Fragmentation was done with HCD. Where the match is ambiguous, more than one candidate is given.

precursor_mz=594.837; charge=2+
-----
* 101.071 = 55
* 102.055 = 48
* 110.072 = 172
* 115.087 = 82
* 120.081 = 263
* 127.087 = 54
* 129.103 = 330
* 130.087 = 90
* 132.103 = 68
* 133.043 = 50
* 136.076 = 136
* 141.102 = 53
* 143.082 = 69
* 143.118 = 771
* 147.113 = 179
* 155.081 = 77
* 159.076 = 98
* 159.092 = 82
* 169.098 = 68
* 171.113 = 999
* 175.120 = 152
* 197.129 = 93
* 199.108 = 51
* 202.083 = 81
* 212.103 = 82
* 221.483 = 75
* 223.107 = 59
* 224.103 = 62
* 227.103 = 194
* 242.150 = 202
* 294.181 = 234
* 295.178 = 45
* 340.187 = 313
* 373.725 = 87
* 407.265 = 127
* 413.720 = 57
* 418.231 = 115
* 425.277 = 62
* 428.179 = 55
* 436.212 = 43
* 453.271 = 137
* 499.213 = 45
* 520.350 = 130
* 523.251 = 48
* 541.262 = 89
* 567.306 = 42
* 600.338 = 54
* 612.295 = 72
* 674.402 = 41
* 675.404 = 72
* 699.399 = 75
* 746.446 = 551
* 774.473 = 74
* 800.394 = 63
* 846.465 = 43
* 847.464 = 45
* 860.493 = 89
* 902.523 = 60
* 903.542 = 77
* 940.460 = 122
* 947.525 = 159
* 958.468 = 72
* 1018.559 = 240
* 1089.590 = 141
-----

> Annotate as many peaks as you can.
102.06: E immonium | 115.09: int(AA-28) | 120.08: F immonium | 129.10: y1-18 | 130.09: y1-17 | 143.08: int(AA) | 143.12: a2 | 147.11: y1 | 159.08: int(AS) | 171.11: b2 | 199.11: int(PE-28) | 202.08: int(SN) | 212.10: int(NP) | 227.10: int(PE) | 242.15: b3 | 294.18: y2 | 340.19: int(PEL) | 373.73: y6^2+ | 407.27: y3 | 428.18: int(SNPE) | 453.27: int(PELI) | 520.35: y4 | 523.25: b6-17 | 600.34: int(PELIF) | 746.45: y6 | 860.49: y7 | 947.53: y8 | 1018.56: y9 | 1089.59: y10

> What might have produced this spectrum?
VAASNPELIFK
Match confidence: 99%

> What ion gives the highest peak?
m/z 171.113 corresponds to b2, i.e. the first 2 residues (VA), charge 1+.

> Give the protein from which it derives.
Succinate--CoA ligase [GDP-forming] subunit beta, mitochondrial (SUCLG2, Q96I99), residues 180 to 190.

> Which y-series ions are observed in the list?
y1, y2, y3, y4, y6, y7, y8, y9 and y10.